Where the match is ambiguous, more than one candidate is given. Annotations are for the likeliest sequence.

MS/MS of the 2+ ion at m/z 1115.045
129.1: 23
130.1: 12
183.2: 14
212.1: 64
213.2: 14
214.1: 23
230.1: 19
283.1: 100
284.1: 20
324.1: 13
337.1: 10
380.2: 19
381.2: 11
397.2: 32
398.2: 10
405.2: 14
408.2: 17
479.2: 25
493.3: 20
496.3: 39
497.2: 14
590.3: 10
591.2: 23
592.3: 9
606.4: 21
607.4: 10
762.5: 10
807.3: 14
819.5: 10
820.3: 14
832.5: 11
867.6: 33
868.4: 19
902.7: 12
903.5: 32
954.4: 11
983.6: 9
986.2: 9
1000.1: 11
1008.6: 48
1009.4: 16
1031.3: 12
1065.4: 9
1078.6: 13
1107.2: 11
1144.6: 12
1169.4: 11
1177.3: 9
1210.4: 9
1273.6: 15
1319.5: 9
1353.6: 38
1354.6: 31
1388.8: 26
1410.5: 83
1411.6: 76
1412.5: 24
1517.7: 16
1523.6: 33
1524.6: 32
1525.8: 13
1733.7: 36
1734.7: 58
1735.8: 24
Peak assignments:
y3+ +EEK: 405.2
y4+ +W: 591.2
y6+ +SE: 807.3
y7+ +F: 954.4
y9+ +NT: 1169.4
y11+ +PS: 1353.6
y12+ +G: 1410.5
y13+ +L: 1523.6
y13++: 762.5
y15+ +PI: 1733.7
y15++: 867.6
y18++ +PNA: 1008.6
b2+ +VN: 214.1
b5+ +PNA: 496.3
b8+ +PIL: 819.5
y1-H2O+: 129.1
b4-NH3+: 408.2
b5-NH3+: 479.2
a3+: 283.1
a4+: 397.2
b5+ M+1: 497.2
y4+ M+1: 592.3
y11+ M+1: 1354.6
y12+ M+1: 1411.6
y13+ M+1: 1524.6
Likeliest peptide: VNPNAPILGPSNTFSEWEEK [very high, 99%]
Chemical formula: C100H149N25O33; Theoretical neutral mass: 2228.0750 Da; Explained intensity: 54%; Bond coverage: 10 of 19; Residues whose order the peaks leave open: V1-N2, P3-A5, P6-I7, P10-S11, N12-T13, S15-E16, E18-K20

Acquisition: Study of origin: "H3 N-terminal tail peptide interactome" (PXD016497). The origin of the sample is Xenopus laevis. Sample conditions: material: egg extract; extract: biotinylated H3.3 N-terminal tail peptide pull-down, streptavidin beads. The peptides come from proteins digested with trypsin. Mass spectrometer: Orbitrap Fusion. Fragmentation method: HCD. Expect fragment mass errors of up to 0.5 m/z.